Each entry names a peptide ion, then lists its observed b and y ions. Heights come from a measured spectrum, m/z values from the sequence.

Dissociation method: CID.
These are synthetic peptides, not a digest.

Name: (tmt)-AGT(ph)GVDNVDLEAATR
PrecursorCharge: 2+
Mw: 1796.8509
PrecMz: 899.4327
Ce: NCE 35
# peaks
	mz:301.207 int:5 <b1>
	mz:347.204 int:2 <y3>
	mz:358.229 int:5 <b2>
	mz:388.201 int:4 <y7++>
	mz:418.241 int:16 <y4>
	mz:539.243 int:10 <b3>
	mz:547.283 int:4 <y5>
	mz:552.270 int:3 <y10++>
	mz:596.264 int:2 <b4>
	mz:601.804 int:4 <y11++>
	mz:660.367 int:61 <y6>
	mz:695.333 int:13 <b5>
	mz:720.822 int:4 <y13++>
	mz:749.333 int:9 <y14++>
	mz:775.394 int:15 <y7>
	mz:810.360 int:29 <b6>
	mz:874.463 int:16 <y8>
	mz:924.403 int:6 <b7>
	mz:988.506 int:54 <y9>
	mz:1023.471 int:10 <b8>
	mz:1103.533 int:20 <y10>
	mz:1138.498 int:29 <b9>
	mz:1202.601 int:4 <y11>
	mz:1251.582 int:3 <b10>
	mz:1259.623 int:100 <y12>
	mz:1380.625 int:9 <b11>
	mz:1440.637 int:6 <y13>
	mz:1451.662 int:3 <b12>
	mz:1497.658 int:2 <y14>
	mz:1623.746 int:8 <b14>

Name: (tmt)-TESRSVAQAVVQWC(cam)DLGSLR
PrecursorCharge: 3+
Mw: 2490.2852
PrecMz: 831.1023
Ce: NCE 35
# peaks
	mz:288.203 int:1 <y2>
	mz:331.218 int:2 <b1>
	mz:352.200 int:1 <b4++>
	mz:375.235 int:1 <y3>
	mz:395.716 int:3 <b5++>
	mz:432.257 int:6 <y4>
	mz:445.251 int:3 <b6++>
	mz:460.260 int:9 <b2>
	mz:480.769 int:2 <b7++>
	mz:503.742 int:1 <y8++>
	mz:544.799 int:14 <b8++>
	mz:545.341 int:64 <y5>
	mz:547.292 int:5 <b3>
	mz:580.317 int:24 <b9++>
	mz:617.306 int:6 <y10++>
	mz:629.851 int:54 <b10++>
	mz:660.367 int:8 <y6>
	mz:666.840 int:3 <y11++>
	mz:679.385 int:23 <b11++>
	mz:702.359 int:4 <y12++>
	mz:703.394 int:4 <b4>
	mz:743.415 int:49 <b12++>
	mz:766.388 int:2 <y13++>
	mz:790.426 int:5 <b5>
	mz:801.906 int:7 <y14++>
	mz:820.398 int:13 <y7>
	mz:836.454 int:4 <b13++>
	mz:889.494 int:4 <b6>
	mz:894.957 int:3 <y16++>
	mz:916.470 int:6 <b14++>
	mz:960.531 int:5 <b7>
	mz:973.007 int:3 <y17++>
	mz:973.983 int:100 <b15++>
	mz:1006.477 int:26 <y8>
	mz:1016.523 int:19 <y18++>
	mz:1030.525 int:5 <b16++>
	mz:1059.036 int:8 <b17++>
	mz:1081.045 int:1 <y19++>
	mz:1088.590 int:5 <b8>
	mz:1102.552 int:5 <b18++>
	mz:1134.536 int:16 <y9>
	mz:1159.094 int:6 <b19++>
	mz:1159.627 int:17 <b9>
	mz:1233.604 int:17 <y10>
	mz:1258.695 int:7 <b10>
	mz:1332.673 int:4 <y11>
	mz:1357.764 int:7 <b11>
	mz:1403.710 int:2 <y12>
	mz:1485.822 int:3 <b12>

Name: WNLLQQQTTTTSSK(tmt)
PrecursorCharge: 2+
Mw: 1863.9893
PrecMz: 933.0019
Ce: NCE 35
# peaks
	mz:301.130 int:18 <b2>
	mz:376.276 int:63 <y1>
	mz:414.214 int:2 <b3>
	mz:463.308 int:3 <y2>
	mz:477.769 int:6 <y7++>
	mz:527.298 int:34 <b4>
	mz:541.798 int:8 <y8++>
	mz:550.340 int:2 <y3>
	mz:605.827 int:4 <y9++>
	mz:651.387 int:5 <y4>
	mz:655.356 int:5 <b5>
	mz:669.857 int:47 <y10++>
	mz:726.399 int:8 <y11++>
	mz:752.435 int:6 <y5>
	mz:782.941 int:36 <y12++>
	mz:783.415 int:13 <b6>
	mz:839.962 int:80 <y13++>
	mz:853.483 int:15 <y6>
	mz:911.473 int:100 <b7>
	mz:954.531 int:4 <y7>
	mz:1012.521 int:4 <b8>
	mz:1082.589 int:12 <y8>
	mz:1113.569 int:6 <b9>
	mz:1210.648 int:6 <y9>
	mz:1315.664 int:2 <b11>
	mz:1338.706 int:35 <y10>
	mz:1489.728 int:12 <b13>
	mz:1564.874 int:34 <y12>

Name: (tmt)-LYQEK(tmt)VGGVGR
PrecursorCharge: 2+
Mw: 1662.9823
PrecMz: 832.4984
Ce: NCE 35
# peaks
	mz:331.209 int:5 <y3>
	mz:343.254 int:39 <b1>
	mz:388.230 int:7 <y4>
	mz:445.252 int:36 <y5>
	mz:451.293 int:14 <y7++>
	mz:506.318 int:31 <b2>
	mz:544.320 int:30 <y6>
	mz:560.842 int:19 <b5++>
	mz:579.843 int:10 <y9++>
	mz:610.376 int:28 <b6++>
	mz:634.376 int:30 <b3>
	mz:638.887 int:12 <b7++>
	mz:661.375 int:50 <y10++>
	mz:667.398 int:33 <b8++>
	mz:716.932 int:31 <b9++>
	mz:745.443 int:57 <b10++>
	mz:763.419 int:90 <b4>
	mz:901.578 int:97 <y7>
	mz:1030.621 int:28 <y8>
	mz:1120.677 int:27 <b5>
	mz:1158.679 int:39 <y9>
	mz:1219.745 int:36 <b6>
	mz:1276.767 int:20 <b7>
	mz:1321.743 int:100 <y10>
	mz:1333.788 int:7 <b8>
	mz:1432.856 int:19 <b9>
	mz:1489.878 int:46 <b10>